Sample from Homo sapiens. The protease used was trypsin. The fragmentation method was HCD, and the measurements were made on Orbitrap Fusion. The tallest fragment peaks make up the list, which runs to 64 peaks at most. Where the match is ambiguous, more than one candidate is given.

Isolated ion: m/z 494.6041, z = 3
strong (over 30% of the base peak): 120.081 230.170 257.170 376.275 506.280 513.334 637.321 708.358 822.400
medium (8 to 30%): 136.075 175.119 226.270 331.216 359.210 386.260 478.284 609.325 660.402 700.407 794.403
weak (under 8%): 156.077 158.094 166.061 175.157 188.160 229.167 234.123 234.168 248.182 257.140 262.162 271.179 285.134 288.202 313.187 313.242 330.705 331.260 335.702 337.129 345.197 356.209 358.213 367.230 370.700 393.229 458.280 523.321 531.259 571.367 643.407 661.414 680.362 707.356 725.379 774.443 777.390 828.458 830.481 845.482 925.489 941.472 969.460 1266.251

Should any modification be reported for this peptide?
Yes; a TMT 6/10/11-plex tag on the N-terminus and a TMT 6/10/11-plex tag on K8.

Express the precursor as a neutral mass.
The expression (m/z − 1.00728) × 3 evaluates to 1480.790 Da.

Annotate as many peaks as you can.
y1 = 376.275, y2 = 513.334, y2^2+ = 257.170, y3 = 660.402, y3^2+ = 330.705, y4 = 774.443, y5 = 845.482, b1 = 359.210, b2 = 506.280, b3 = 637.321, b4 = 708.358, b5 = 822.400, b6 = 969.460, y5-NH3 = 828.458, a1 = 331.216, a2 = 478.284, a3 = 609.325, a4 = 680.362, a5 = 794.403, a6 = 941.472, int. FH-CO = 257.140, int. FH = 285.134, immonium F = 120.081, tag ion = 230.170

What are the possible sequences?
1) [TMT6plex]-EFMANFHK[TMT6plex]	99%

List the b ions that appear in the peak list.
b1, b2, b3, b4, b5 and b6.